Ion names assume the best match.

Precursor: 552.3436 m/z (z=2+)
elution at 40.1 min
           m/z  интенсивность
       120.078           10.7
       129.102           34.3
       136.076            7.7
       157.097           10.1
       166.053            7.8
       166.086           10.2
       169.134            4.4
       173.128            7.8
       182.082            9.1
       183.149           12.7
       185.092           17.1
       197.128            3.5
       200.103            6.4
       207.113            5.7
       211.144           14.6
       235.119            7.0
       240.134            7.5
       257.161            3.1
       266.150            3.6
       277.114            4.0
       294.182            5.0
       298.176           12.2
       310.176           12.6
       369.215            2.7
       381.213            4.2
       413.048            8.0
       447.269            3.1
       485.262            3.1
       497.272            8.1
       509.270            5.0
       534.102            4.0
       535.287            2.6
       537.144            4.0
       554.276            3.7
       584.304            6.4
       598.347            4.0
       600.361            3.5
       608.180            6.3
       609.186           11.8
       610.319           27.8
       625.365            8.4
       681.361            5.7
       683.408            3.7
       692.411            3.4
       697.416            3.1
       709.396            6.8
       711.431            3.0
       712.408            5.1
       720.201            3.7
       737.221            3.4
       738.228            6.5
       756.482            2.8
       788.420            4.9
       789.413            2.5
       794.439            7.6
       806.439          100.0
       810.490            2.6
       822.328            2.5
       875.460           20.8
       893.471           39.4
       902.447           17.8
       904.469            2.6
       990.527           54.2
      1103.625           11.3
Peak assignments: y1 at 166.086; y2 at 294.182; y6 at 756.482; y7++ at 447.269; b2 at 211.144; b4 at 485.262; b5 at 598.347; b6 at 711.431; b7 at 810.490; a2 at 183.149; F immonium at 120.078
Possible peptides:
- IPHHIIVKF: probable
Modifications: none | Monoisotopic mass: 1102.6651 Da | Error: +6.8 ppm | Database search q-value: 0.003 | Organism: Homo sapiens | Order not shown by the fragments: I1-P2
Probable co-eluting peptide: LPSPVTAQKY/2 at m/z 552.31, with y1 at 182.082; b3 at 298.176; y2 at 310.176; y4 at 509.270; y5 at 610.319; b8 at 794.439; y7 at 806.439; y8 at 893.471; y9 at 990.527

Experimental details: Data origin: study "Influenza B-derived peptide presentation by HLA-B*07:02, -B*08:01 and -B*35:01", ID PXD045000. Organism of origin: Homo sapiens. Conditions of this sample: strain: C1R.B*35:01; material: B-lymphoblastoid cells; genotype: transfected with HLA-B*35:01; treatment: uninfected; extract: HLA class I peptides immunopurified with W6/32 antibody; fraction: pool 3. Prep note: protease digestion skipped. Instrument used: Q Exactive.